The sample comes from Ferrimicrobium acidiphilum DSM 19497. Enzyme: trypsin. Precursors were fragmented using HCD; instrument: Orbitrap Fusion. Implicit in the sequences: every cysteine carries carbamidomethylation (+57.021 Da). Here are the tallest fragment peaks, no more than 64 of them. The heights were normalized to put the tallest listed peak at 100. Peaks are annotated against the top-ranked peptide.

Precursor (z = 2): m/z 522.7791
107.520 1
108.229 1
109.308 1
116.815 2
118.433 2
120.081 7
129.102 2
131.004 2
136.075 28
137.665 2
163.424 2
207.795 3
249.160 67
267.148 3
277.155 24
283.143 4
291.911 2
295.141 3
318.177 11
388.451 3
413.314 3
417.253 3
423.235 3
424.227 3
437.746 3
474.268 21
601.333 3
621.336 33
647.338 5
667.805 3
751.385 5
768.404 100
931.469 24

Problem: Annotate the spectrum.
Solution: 120.081 imm F, 129.102 y1-18, 136.075 imm Y, 249.160 a2, 277.155 b2, 318.177 y3, 424.227 b3, 474.268 y5, 621.336 y6, 751.385 y7-17, 768.404 y7, 931.469 y8

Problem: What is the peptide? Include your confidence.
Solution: {"LYFFGVGNK": "high"}